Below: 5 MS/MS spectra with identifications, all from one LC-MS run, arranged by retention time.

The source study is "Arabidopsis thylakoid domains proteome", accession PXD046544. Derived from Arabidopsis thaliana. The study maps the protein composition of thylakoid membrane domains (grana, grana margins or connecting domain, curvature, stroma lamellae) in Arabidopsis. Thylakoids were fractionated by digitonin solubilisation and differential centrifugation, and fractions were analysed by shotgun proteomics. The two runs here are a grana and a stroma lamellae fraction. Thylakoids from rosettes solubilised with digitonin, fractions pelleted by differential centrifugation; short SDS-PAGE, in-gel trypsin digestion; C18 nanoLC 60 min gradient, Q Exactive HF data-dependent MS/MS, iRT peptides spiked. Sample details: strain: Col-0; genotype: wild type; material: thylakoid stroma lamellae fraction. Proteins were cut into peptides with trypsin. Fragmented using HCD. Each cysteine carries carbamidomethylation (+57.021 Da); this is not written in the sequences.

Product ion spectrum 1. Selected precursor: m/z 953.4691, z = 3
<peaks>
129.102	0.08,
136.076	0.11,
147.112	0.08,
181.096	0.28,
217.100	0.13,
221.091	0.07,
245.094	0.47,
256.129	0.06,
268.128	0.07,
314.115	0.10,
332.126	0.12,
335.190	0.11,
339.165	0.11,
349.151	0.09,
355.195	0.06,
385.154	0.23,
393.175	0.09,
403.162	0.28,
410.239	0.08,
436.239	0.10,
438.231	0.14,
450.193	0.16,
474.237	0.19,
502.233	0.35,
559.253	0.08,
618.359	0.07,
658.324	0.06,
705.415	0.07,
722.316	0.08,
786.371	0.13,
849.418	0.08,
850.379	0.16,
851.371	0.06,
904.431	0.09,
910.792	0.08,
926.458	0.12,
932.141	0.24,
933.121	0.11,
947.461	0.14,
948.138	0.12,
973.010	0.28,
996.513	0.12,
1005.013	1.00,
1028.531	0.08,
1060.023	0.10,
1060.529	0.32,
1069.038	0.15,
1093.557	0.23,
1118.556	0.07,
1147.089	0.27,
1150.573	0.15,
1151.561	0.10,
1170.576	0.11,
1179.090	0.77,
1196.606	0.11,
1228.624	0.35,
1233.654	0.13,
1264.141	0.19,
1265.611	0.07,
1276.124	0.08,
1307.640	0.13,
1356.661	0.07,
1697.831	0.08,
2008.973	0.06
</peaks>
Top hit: M(ox)PSAVGYQPTLSTEM(ox)GTLQERITSTK
Confidence in the match: good, 90%
Chemical formula: C120H200N32O44S2
Precursor error: +0.6 ppm
Explained intensity: 79%
Observed mass: 2857.385 Da
Ion assignments: y1-H2O at 129.102, immonium Y at 136.076, y1 at 147.112, b2-CH4SO at 181.096, a2 at 217.100, GY internal at 221.091, b2 at 245.094, PSA internal at 256.129, b3-CH4SO at 268.128, b3-H2O at 314.115, b3 at 332.126, y3 at 335.190, b4-CH4SO at 339.165, GYQ internal at 349.151, PSAV internal at 355.195, b4-H2O at 385.154, b4 at 403.162, y4 at 436.239, b5-CH4SO at 438.231, a5 at 474.237, b5 at 502.233, b6 at 559.253, y6 at 705.415, b7 at 722.316, b8-CH4SO at 786.371, y15²⁺ at 849.418, b8 at 850.379, p-H2O³⁺ at 947.461, y18-CH4SO²⁺ at 973.010, y18-NH3²⁺ at 996.513, y18²⁺ at 1005.013, y19-H2O²⁺ at 1060.023, y19-NH3²⁺ at 1060.529, y19²⁺ at 1069.038, y21-CH4SO²⁺ at 1147.089, y20²⁺ at 1150.573, y21-NH3²⁺ at 1170.576, y21²⁺ at 1179.090, y22²⁺ at 1228.624, y23²⁺ at 1264.141, y24²⁺ at 1307.640, b25²⁺ at 1356.661, y15 at 1697.831

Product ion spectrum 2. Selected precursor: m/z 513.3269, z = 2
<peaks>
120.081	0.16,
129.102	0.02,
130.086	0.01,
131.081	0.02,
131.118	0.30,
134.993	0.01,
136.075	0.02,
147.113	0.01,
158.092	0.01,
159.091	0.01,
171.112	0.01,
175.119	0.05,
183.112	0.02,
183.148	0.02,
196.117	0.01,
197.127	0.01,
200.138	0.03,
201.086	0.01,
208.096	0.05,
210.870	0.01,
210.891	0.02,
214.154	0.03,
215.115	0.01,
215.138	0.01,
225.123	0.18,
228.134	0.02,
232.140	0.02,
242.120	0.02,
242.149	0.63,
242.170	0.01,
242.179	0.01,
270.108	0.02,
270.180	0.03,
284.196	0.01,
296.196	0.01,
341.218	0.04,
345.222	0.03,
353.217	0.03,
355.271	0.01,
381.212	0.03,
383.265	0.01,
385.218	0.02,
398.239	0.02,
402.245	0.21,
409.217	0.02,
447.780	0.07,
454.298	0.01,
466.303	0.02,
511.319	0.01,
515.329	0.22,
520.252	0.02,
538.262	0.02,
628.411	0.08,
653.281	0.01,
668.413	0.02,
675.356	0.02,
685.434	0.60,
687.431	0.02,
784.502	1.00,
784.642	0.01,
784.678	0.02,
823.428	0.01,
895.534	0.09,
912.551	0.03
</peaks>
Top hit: LQVGLLGLGR
Confidence in the match: firm, 99%
Chemical formula: C46H84N14O12
Precursor error: -0.1 ppm
Explained intensity: 75%
Observed mass: 1024.639 Da
Ion assignments: y1-NH3 at 158.092, GL internal at 171.112, y1 at 175.119, QV-CO internal at 200.138, a2 at 214.154, y2-NH3 at 215.115, b2-NH3 at 225.123, QV internal at 228.134, y2 at 232.140, b2 at 242.149, VGL internal at 270.180, GLL internal at 284.196, b3 at 341.218, y3 at 345.222, b4-NH3 at 381.212, VGLL internal at 383.265, y4-NH3 at 385.218, b4 at 398.239, y4 at 402.245, b5 at 511.319, y5 at 515.329, y6 at 628.411, y7-NH3 at 668.413, y7 at 685.434, y8 at 784.502, y9-NH3 at 895.534

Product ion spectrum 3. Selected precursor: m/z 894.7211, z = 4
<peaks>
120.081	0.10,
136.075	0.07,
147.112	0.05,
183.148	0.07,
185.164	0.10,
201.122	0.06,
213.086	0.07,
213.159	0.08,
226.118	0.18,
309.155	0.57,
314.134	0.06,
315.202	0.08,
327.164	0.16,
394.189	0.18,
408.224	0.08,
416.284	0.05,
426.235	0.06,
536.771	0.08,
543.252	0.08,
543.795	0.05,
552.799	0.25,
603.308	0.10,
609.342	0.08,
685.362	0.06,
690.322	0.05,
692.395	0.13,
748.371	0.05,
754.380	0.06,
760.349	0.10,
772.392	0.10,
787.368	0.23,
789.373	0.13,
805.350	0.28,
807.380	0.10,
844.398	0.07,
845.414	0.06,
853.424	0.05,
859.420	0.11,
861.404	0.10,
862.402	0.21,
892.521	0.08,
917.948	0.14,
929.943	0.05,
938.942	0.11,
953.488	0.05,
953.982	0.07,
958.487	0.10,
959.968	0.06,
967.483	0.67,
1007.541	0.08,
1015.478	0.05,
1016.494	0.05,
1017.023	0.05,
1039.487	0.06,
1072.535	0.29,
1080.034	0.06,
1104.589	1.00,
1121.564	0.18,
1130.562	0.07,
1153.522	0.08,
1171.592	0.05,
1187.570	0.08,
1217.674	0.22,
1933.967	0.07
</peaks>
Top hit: IVCANCHLANKPVDIEVPQTVLPDTVFEAVVK
Confidence in the match: good, 90%
Chemical formula: C159H259N41O48S2
Precursor error: +0.7 ppm
Explained intensity: 60%
Observed mass: 3574.855 Da
Ion assignments: immonium F at 120.081, y1 at 147.112, a2 at 185.164, TV internal at 201.122, PD internal at 213.086, b2 at 213.159, PQ internal at 226.118, PQT-H2O internal at 309.155, PDT internal at 314.134, PQT internal at 327.164, y4 at 416.284, VPQT internal at 426.235, y10-H2O²⁺ at 543.795, y10²⁺ at 552.799, y11²⁺ at 609.342, y6 at 692.395, b15²⁺ at 853.424, y8 at 892.521, b16²⁺ at 917.948, b17-H2O²⁺ at 958.487, b17²⁺ at 967.483, y9 at 1007.541, b9 at 1039.487, b19²⁺ at 1080.034, y10 at 1104.589, b20-H2O²⁺ at 1121.564, b20²⁺ at 1130.562, b10 at 1153.522, b21-NH3²⁺ at 1171.592, y11 at 1217.674, b17 at 1933.967

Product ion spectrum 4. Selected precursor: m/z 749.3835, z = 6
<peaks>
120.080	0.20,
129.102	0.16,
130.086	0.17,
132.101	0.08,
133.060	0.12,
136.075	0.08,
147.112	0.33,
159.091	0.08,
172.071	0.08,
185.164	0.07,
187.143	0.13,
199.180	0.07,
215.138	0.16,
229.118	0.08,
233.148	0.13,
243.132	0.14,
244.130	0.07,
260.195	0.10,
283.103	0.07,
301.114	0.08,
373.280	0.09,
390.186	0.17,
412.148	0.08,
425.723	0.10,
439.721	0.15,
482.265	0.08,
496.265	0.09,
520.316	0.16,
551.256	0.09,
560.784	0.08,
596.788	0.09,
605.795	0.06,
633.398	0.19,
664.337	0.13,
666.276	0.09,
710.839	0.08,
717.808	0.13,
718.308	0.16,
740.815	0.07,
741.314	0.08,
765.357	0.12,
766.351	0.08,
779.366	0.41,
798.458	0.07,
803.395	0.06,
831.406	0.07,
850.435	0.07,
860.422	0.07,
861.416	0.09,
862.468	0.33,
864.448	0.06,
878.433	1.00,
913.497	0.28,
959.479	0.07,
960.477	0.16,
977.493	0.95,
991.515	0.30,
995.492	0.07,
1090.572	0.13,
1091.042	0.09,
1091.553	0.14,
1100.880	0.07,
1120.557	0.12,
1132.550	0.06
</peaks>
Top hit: LGEHNIDVLEGNEQFINAAKIITHPNFNGNTLDNDIM(ox)LIK
Confidence in the match: good, 90%
Chemical formula: C197H312N54O64S
Precursor error: +0.7 ppm
Explained intensity: 76%
Observed mass: 4490.257 Da
Ion assignments: immonium F at 120.080, y1-H2O at 129.102, y1-NH3 at 130.086, y1 at 147.112, GN internal at 172.071, y3²⁺ at 187.143, IT internal at 215.138, ID internal at 229.118, LE internal at 243.132, y2 at 260.195, EGN-H2O internal at 283.103, EGN internal at 301.114, y3 at 373.280, b7²⁺ at 390.186, b8²⁺ at 439.721, b9²⁺ at 496.265, y4 at 520.316, b5 at 551.256, b10²⁺ at 560.784, y5 at 633.398, b6 at 664.337, b13²⁺ at 710.839, b14-NH3²⁺ at 766.351, b7 at 779.366, y14-H2O²⁺ at 803.395, a8 at 850.435, b8-H2O at 860.422, b8-NH3 at 861.416, y7 at 862.468, b8 at 878.433, y8-CH4SO at 913.497, y8-H2O at 959.479, y8-NH3 at 960.477, y8 at 977.493, b9 at 991.515, y9 at 1090.572, b30³⁺ at 1100.880, b10 at 1120.557

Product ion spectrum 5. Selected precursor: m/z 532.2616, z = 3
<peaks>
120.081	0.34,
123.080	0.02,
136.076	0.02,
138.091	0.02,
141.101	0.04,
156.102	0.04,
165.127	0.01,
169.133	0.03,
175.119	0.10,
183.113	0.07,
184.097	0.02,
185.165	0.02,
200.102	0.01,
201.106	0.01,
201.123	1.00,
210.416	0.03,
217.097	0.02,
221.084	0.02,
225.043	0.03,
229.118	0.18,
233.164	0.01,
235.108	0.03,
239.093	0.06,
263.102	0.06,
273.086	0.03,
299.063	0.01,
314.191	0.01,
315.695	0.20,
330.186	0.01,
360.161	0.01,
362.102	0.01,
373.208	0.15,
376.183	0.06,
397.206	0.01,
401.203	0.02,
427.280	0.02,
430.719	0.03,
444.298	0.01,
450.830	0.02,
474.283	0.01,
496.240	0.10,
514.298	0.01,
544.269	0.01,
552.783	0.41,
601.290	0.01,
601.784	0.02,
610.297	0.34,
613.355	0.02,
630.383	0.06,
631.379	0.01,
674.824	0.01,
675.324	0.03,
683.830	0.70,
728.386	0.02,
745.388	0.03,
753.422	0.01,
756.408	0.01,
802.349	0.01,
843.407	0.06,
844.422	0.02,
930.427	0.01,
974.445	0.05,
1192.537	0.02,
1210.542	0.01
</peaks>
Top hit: DLFDIMDDWLRR
Confidence in the match: firm, 99%
Chemical formula: C71H107N19O21S
Precursor error: +1.3 ppm
Explained intensity: 84%
Observed mass: 1593.763 Da
Ion assignments: immonium F at 120.081, y1 at 175.119, a2 at 201.123, b2 at 229.118, FD-CO internal at 235.108, FD internal at 263.102, y2-NH3 at 314.191, y4²⁺ at 315.695, DIM internal at 360.161, MDD internal at 362.102, y5²⁺ at 373.208, b3 at 376.183, y3-NH3 at 427.280, y6²⁺ at 430.719, y3 at 444.298, y7²⁺ at 496.240, y8-NH3²⁺ at 544.269, y8²⁺ at 552.783, y9-H2O²⁺ at 601.290, y9-NH3²⁺ at 601.784, y9²⁺ at 610.297, y4-NH3 at 613.355, y4 at 630.383, y10-H2O²⁺ at 674.824, y10-NH3²⁺ at 675.324, y10²⁺ at 683.830, y5-NH3 at 728.386, y6-NH3 at 843.407, y7-NH3 at 974.445